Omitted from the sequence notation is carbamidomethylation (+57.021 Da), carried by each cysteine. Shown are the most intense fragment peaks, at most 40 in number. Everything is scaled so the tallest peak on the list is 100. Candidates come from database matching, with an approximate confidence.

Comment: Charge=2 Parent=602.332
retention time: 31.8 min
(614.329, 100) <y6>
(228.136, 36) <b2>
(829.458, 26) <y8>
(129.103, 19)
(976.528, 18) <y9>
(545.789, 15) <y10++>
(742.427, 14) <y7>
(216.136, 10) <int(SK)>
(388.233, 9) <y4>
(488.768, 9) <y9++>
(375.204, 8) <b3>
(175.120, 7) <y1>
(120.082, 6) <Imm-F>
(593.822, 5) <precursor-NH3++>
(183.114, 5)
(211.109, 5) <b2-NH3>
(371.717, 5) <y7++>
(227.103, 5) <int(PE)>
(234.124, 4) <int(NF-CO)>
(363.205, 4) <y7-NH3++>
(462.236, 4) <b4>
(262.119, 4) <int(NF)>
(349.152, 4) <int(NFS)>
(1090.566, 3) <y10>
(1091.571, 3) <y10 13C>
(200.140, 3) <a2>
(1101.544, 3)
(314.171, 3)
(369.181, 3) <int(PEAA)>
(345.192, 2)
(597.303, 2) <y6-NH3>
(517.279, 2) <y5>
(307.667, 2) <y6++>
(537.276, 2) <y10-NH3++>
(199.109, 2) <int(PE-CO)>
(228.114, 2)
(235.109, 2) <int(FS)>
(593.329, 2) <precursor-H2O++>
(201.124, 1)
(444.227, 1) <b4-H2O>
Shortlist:
1. INFSKPEAAAR, probability 0.99
Backbone bonds with an ion: 8 of 10; Protein: Calcipressin-3 (RCAN3, Q9UKA8); Protein's organism: Homo sapiens

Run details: The sample analysed here came from Homo sapiens. The proteins had been digested by trypsin. Fragmentation type: HCD.